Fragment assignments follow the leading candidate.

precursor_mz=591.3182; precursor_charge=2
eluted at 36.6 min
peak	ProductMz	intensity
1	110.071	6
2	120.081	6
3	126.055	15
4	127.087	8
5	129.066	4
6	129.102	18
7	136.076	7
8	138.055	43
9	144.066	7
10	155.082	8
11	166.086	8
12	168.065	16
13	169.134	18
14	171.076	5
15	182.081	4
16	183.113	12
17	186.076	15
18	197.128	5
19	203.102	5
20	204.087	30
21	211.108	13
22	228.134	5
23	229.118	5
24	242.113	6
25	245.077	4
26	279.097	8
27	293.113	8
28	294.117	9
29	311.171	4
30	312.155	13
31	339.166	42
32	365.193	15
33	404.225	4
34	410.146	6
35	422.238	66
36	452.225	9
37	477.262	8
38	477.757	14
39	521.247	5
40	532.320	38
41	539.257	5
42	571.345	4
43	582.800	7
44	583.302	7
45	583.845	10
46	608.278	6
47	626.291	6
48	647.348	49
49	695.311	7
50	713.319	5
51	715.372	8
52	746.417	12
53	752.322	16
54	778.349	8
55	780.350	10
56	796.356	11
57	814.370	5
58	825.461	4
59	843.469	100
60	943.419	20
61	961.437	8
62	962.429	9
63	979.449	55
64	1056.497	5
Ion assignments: 532.320 y(5) | 647.348 y(6) +D | 746.417 y(7) +V | 843.469 y(8) +P | 422.238 y(8) 2+ | 211.108 b(2) +(pyro)-QV | 339.166 b(3) +Q | 129.102 y(1)-H2O | 825.461 y(8)-H2O | 477.262 y(9)-H2O 2+ | 477.757 y(9)-NH3 2+ | 183.113 a(2) | 311.171 a(3) | 582.800 parent-NH3 2+ | 129.066 int GA | 169.134 int PV-CO | 197.128 int PV | 228.134 int VQ | 312.155 int PVD | 583.302 parent-NH3 2+ isotope
First choice: (pyro)-QVQPVDGATRK, probability 99%
Mods: cyclisation to pyroglutamate on the N-terminus | Chemical formula: C50H84N16O17 | Theoretical neutral mass: 1180.6200 Da | Precursor mass error: +1.5 ppm | Share of listed intensity explained: 49% | Bond coverage: 5 of 10 | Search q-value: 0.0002 | From protein: UPF0488 protein C8orf33 (C8orf33, Q9H7E9) | Residues: 189-199 | Protein's organism: Homo sapiens | Residues the ladder does not order: Q1-V2, G7-K11

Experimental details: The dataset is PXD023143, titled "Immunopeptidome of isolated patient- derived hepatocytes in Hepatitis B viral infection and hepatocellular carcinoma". Sampled organism(s): Homo sapiens. Conditions of this sample: extract: HLA-I bound peptides (immunoprecipitation). Proteolytic digestion was not part of the sample preparation. Measured on Orbitrap Fusion Lumos (HCD).